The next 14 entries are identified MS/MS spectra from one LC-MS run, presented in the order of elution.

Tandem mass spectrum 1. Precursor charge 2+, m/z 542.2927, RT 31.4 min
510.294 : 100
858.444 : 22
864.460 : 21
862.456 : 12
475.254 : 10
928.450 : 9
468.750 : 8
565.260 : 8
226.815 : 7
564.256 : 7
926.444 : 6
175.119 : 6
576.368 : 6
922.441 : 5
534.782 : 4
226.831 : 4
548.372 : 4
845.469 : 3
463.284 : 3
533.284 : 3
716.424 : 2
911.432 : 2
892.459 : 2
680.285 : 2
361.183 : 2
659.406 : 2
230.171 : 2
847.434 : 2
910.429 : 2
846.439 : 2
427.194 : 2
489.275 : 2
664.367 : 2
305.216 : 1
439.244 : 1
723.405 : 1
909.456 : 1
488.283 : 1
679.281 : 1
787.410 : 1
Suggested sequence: [+304.2071]-TGLM[+15.9949]GER (high, 90%)
Chemical formula: C38[13C]7H79N11[15N]2O15S; Error: -0.6 ppm; Backbone bonds with an ion: 4 of 6
What each peak is: [(175.119, "y_1"), (305.216, "cleaved tag"), (361.183, "y_3"), (463.284, "b_2"), (510.294, "prec-64^2+"), (533.284, "prec-18^2+"), (548.372, "a_3"), (576.368, "b_3"), (659.406, "b_4-64"), (716.424, "b_5-64"), (723.405, "b_4"), (845.469, "b_6-64")]

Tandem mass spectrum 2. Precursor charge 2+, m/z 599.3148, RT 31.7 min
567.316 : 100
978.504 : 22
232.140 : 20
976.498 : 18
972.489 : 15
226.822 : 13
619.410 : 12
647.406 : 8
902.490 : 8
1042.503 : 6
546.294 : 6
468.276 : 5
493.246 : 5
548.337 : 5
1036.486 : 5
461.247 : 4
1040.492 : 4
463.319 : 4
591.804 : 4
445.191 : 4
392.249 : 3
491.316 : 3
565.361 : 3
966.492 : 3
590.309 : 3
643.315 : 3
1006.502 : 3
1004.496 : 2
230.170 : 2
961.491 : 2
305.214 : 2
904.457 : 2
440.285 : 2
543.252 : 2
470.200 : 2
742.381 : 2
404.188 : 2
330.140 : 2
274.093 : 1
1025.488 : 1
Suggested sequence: [+304.2071]-SVGVM[+15.9949]GDGR (very high, 99%)
Chemical formula: C42[13C]7H85N13[15N]2O17S; Error: +0.5 ppm; Backbone bonds with an ion: 6 of 8
What each peak is: [(232.140, "y_2"), (305.214, "cleaved tag"), (330.140, "y_3-17"), (392.249, "b_1"), (404.188, "y_4"), (463.319, "a_2"), (491.316, "b_2"), (548.337, "b_3"), (567.316, "prec-64^2+"), (590.309, "prec-18^2+"), (619.410, "a_4"), (643.315, "y_7-64"), (647.406, "b_4"), (742.381, "y_8-64"), (902.490, "b_7-64"), (966.492, "b_7")]

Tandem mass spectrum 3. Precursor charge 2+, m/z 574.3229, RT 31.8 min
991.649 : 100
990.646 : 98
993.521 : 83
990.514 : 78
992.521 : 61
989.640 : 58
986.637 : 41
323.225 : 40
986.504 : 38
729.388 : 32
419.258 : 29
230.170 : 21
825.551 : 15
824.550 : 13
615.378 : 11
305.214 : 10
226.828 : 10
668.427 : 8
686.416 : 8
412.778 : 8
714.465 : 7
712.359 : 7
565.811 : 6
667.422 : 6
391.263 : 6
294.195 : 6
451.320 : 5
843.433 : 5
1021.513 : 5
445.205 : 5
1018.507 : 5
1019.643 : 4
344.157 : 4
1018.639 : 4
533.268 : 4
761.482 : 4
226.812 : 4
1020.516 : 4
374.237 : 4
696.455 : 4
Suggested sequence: [+304.2071]-NPVATGER (high, 90%)
Chemical formula: C42[13C]7H83N13[15N]2O16; Error: -0.5 ppm; Backbone bonds with an ion: 3 of 7
What each peak is: [(305.214, "cleaved tag"), (344.157, "y_3-17"), (391.263, "a_1"), (419.258, "b_1"), (445.205, "y_4-17"), (533.268, "y_5"), (565.811, "prec-17^2+"), (615.378, "b_3"), (686.416, "b_4"), (712.359, "y_7-17"), (729.388, "y_7")]

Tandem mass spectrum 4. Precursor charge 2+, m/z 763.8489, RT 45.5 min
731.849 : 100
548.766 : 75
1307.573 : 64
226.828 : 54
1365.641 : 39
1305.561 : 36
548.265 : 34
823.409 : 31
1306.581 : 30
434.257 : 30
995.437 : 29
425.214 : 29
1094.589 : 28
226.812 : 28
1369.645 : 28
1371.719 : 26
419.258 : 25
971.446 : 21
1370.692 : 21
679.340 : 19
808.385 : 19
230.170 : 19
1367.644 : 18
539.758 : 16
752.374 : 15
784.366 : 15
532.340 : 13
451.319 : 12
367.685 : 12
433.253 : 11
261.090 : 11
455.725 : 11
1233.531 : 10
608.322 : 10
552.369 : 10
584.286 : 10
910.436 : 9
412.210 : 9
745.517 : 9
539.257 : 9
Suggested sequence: [+304.2071]-MQDEYYM[+15.9949]AR (high, 90%)
Chemical formula: C59[13C]7H100N14[15N]2O21S2; Error: -2.2 ppm; Backbone bonds with an ion: 3 of 8
What each peak is: [(679.340, "b_3"), (731.849, "prec-64^2+"), (784.366, "y_6-64"), (808.385, "b_4"), (971.446, "b_5")]

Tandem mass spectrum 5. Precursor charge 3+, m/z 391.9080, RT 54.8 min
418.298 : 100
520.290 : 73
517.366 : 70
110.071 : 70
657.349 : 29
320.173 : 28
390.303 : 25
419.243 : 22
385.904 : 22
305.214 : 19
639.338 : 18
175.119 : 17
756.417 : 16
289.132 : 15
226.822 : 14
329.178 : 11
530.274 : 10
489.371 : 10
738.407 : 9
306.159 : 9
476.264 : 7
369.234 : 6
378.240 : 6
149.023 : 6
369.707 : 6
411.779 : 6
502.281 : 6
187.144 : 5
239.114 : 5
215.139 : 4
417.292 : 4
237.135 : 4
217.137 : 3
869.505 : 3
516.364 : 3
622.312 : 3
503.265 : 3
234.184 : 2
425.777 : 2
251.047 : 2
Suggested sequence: [+304.2071]-LVHTLMR (very high, 99%)
Chemical formula: C46[13C]7H93N13[15N]2O12S; Error: -0.2 ppm; Backbone bonds with an ion: 6 of 6
What each peak is: [(110.071, "imm. H"), (175.119, "y_1"), (187.144, "int(TL-28)"), (215.139, "int(TL)"), (237.135, "int(VH)"), (239.114, "int(HT)"), (289.132, "y_2-17"), (305.214, "cleaved tag"), (306.159, "y_2"), (320.173, "y_5-18^2+"), (329.178, "y_5^2+"), (369.234, "b_4-18^2+"), (369.707, "y_6-18^2+"), (378.240, "b_4^2+"), (385.904, "prec-18^3+"), (390.303, "a_1"), (418.298, "b_1"), (419.243, "y_3"), (425.777, "b_5-18^2+"), (489.371, "a_2"), (502.281, "y_4-18"), (503.265, "y_4-17"), (517.366, "b_2"), (520.290, "y_4"), (639.338, "y_5-18"), (657.349, "y_5"), (738.407, "y_6-18"), (756.417, "y_6")]

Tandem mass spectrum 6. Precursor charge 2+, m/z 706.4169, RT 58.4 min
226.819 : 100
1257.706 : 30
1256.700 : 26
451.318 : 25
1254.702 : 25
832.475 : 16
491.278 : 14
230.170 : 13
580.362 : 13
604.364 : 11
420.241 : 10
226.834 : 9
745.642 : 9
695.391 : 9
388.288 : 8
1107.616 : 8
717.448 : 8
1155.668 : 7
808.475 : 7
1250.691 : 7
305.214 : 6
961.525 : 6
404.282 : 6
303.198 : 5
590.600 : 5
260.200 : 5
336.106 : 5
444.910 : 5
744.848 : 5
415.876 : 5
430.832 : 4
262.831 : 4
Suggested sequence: [+304.2071]-DAILDEK[+304.2071] (very high, 99%)
Chemical formula: C50[13C]14H108N10[15N]4O20; Error: -1.6 ppm; Backbone bonds with an ion: 6 of 6
What each peak is: [(305.214, "cleaved tag"), (420.241, "b_1"), (451.318, "y_1"), (491.278, "b_2"), (580.362, "y_2"), (604.364, "b_3"), (695.391, "y_3"), (717.448, "b_4"), (808.475, "y_4"), (832.475, "b_5"), (961.525, "b_6")]

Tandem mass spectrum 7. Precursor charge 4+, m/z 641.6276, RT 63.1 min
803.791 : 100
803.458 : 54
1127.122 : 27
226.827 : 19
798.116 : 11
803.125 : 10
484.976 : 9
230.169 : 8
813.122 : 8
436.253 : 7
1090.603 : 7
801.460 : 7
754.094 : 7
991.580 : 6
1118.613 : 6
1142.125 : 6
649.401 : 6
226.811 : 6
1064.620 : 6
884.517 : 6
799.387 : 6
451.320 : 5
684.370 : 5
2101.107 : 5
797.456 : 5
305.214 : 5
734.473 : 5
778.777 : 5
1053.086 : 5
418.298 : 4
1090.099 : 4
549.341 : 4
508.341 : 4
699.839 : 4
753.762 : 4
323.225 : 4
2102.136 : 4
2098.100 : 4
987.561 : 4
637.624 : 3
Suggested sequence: [+304.2071]-MFTINAEVRK[+304.2071]EQGK[+304.2071] (high, 90%)
Chemical formula: C95[13C]21H194N24[15N]6O31S; Error: +1.5 ppm; Backbone bonds with an ion: 6 of 13
What each peak is: [(305.214, "cleaved tag"), (436.253, "b_1"), (451.320, "y_1"), (484.976, "y_7^3+"), (508.341, "y_2"), (684.370, "b_3"), (797.456, "b_4"), (1064.620, "y_13^2+")]

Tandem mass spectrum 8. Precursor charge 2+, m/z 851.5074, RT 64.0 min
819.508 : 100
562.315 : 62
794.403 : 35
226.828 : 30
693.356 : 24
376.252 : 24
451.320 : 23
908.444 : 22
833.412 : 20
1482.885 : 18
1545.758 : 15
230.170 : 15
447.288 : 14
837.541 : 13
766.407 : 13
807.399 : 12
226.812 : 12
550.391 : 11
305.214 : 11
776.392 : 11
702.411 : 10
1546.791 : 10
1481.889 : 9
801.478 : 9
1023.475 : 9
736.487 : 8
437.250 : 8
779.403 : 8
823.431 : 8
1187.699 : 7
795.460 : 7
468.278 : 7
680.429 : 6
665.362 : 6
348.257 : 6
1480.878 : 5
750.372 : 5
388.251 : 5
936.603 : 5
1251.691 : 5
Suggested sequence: [+304.2071]-M[+15.9949]SNLVTSVVK[+304.2071] (high, 90%)
Chemical formula: C62[13C]14H134N14[15N]4O22S; Error: +0.6 ppm; Backbone bonds with an ion: 5 of 9
What each peak is: [(305.214, "cleaved tag"), (451.320, "y_1"), (550.391, "y_2"), (702.411, "b_4-64"), (736.487, "y_4"), (766.407, "b_4"), (801.478, "b_5-64"), (819.508, "prec-64^2+"), (837.541, "y_5"), (936.603, "y_6"), (1187.699, "b_9-64"), (1251.691, "b_9")]

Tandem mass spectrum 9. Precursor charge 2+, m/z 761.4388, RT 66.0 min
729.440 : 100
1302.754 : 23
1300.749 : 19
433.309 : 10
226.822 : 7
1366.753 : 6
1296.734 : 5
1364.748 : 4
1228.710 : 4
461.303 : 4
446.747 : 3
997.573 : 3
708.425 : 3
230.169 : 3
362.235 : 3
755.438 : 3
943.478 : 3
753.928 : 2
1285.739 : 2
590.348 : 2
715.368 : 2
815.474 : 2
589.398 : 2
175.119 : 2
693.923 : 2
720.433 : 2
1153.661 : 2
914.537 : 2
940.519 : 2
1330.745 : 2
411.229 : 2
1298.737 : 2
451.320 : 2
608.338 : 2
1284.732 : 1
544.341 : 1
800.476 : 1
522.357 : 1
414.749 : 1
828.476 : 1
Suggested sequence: [+304.2071]-GVM[+15.9949]VNALSLAAR (high, 90%)
Chemical formula: C59[13C]7H117N17[15N]2O19S; Error: -2.6 ppm; Backbone bonds with an ion: 5 of 11
What each peak is: [(175.119, "y_1"), (362.235, "b_1"), (433.309, "a_2"), (461.303, "b_2"), (544.341, "b_3-64"), (608.338, "b_3"), (729.440, "prec-64^2+"), (815.474, "y_8"), (914.537, "y_9"), (997.573, "y_10-64")]

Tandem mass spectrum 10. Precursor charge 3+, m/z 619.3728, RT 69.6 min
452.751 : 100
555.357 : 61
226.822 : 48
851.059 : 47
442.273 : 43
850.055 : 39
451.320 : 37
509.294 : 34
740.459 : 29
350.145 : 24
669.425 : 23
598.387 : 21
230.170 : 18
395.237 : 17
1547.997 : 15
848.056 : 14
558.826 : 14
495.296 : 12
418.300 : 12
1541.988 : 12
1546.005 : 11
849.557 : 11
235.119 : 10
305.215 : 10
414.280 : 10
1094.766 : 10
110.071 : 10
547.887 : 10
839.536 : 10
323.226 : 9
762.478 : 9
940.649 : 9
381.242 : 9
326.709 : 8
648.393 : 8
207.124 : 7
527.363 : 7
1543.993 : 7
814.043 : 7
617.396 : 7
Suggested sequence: [+304.2071]-HLPHDLVAAFK[+304.2071] (very high, 99%)
Chemical formula: C75[13C]14H140N18[15N]4O20; Error: +0.0 ppm; Backbone bonds with an ion: 10 of 10
What each peak is: [(110.071, "imm. H"), (207.124, "int(PH-28)"), (235.119, "int(PH)"), (305.215, "cleaved tag"), (326.709, "b_3^2+"), (350.145, "int(PHD)"), (395.237, "b_4^2+"), (414.280, "a_1"), (442.273, "b_1"), (451.320, "y_1"), (452.751, "b_5^2+"), (509.294, "b_6^2+"), (527.363, "a_2"), (555.357, "b_2"), (558.826, "b_7^2+"), (598.387, "y_2"), (669.425, "y_3"), (740.459, "y_4"), (839.536, "y_5")]

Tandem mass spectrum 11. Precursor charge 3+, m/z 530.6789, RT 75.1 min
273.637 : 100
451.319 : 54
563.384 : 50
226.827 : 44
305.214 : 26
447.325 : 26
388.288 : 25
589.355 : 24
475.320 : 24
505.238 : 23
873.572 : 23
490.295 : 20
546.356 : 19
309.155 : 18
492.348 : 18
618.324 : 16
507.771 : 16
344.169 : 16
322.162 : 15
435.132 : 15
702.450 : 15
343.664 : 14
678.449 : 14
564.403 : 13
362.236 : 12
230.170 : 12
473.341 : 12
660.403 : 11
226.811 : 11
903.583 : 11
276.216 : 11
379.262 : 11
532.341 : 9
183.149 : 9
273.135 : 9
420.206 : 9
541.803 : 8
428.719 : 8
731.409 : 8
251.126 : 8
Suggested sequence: [+304.2071]-GQVLPIGGLK[+304.2071] (very high, 99%)
Chemical formula: C61[13C]14H130N14[15N]4O18; Error: -0.8 ppm; Backbone bonds with an ion: 7 of 9
What each peak is: [(305.214, "cleaved tag"), (362.236, "b_1"), (451.319, "y_1"), (490.295, "b_2"), (564.403, "y_2"), (589.355, "b_3"), (678.449, "y_4"), (702.450, "b_4")]

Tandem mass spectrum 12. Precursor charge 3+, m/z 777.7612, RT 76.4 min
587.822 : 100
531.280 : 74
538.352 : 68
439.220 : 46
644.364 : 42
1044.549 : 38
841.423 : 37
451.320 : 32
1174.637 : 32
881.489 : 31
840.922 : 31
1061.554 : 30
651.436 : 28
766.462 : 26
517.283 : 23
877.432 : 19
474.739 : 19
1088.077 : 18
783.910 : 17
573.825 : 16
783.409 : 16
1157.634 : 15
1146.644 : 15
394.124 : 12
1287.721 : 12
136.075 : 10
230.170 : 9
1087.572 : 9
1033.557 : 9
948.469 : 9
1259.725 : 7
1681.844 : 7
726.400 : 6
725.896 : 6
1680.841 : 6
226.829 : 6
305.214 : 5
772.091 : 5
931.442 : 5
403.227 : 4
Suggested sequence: [+304.2071]-DRGEDALIIYDDLSK[+304.2071] (very high, 99%)
Chemical formula: C90[13C]14H169N21[15N]4O34; Error: +0.1 ppm; Backbone bonds with an ion: 10 of 14
What each peak is: [(136.075, "imm. Y"), (305.214, "cleaved tag"), (394.124, "int(YDD)"), (439.220, "b_5^2+"), (451.320, "y_1"), (474.739, "b_6^2+"), (531.280, "b_7^2+"), (538.352, "y_2"), (587.822, "b_8^2+"), (644.364, "b_9^2+"), (651.436, "y_3"), (725.896, "b_10^2+"), (726.400, "b_10^2+ iso1"), (766.462, "y_4"), (772.091, "prec-17^3+"), (783.409, "b_11^2+"), (783.910, "b_11^2+ iso1"), (840.922, "b_12^2+"), (841.423, "b_12^2+ iso1"), (877.432, "b_5"), (881.489, "y_5"), (931.442, "b_6-17"), (948.469, "b_6"), (1033.557, "a_7"), (1044.549, "y_6"), (1061.554, "b_7"), (1146.644, "a_8"), (1157.634, "y_7"), (1174.637, "b_8"), (1259.725, "a_9"), (1287.721, "b_9"), (1680.841, "b_12"), (1681.844, "b_12 iso1")]

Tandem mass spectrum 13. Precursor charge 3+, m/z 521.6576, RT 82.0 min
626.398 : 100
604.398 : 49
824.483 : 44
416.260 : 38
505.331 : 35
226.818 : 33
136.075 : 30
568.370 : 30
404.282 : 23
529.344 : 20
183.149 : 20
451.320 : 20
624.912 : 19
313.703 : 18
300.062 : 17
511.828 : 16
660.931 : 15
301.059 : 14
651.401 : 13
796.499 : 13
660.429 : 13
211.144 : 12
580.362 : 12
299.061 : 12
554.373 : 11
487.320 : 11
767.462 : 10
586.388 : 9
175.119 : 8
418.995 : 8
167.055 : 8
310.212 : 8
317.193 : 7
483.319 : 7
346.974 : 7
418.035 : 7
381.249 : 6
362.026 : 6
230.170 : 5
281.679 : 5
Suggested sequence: [+304.2071]-VTVYGLPIVAAR (very high, 99%)
Chemical formula: C67[13C]7H124N16[15N]2O18; Error: -0.4 ppm; Backbone bonds with an ion: 10 of 11
What each peak is: [(136.075, "imm. Y"), (175.119, "y_1"), (183.149, "int(LP-28)"), (211.144, "int(LP)"), (310.212, "int(PIV)"), (313.703, "y_6^2+"), (317.193, "y_3"), (381.249, "int(GLPI)"), (404.282, "b_1"), (416.260, "y_4"), (487.320, "b_2-18"), (505.331, "b_2"), (529.344, "y_5"), (586.388, "b_3-18"), (604.398, "b_3"), (626.398, "y_6"), (767.462, "b_4"), (796.499, "y_8"), (824.483, "b_5")]

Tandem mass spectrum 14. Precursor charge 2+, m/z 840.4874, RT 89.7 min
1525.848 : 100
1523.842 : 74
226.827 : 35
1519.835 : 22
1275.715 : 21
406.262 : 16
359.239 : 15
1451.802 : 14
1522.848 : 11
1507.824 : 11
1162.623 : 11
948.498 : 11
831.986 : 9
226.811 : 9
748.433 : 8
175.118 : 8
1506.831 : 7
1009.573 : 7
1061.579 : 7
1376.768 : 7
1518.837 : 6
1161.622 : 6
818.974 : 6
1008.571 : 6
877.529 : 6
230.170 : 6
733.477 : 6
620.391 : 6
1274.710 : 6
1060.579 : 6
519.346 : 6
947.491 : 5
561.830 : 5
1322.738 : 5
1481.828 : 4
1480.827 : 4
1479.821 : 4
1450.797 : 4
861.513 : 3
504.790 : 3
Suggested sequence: [+304.2071]-TLTLSGMLAEAIR (very high, 99%)
Chemical formula: C67[13C]7H131N17[15N]2O22S; Error: -0.6 ppm; Backbone bonds with an ion: 8 of 12
What each peak is: [(175.118, "y_1"), (359.239, "y_3"), (406.262, "b_1"), (519.346, "b_2"), (620.391, "b_3"), (733.477, "b_4"), (877.529, "b_6"), (947.491, "y_9"), (1008.571, "b_7"), (1009.573, "b_7 iso1"), (1060.579, "y_10"), (1061.579, "y_10 iso1"), (1161.622, "y_11"), (1274.710, "y_12")]

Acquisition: The proteins had been digested by trypsin. Instrument = Orbitrap Fusion Lumos.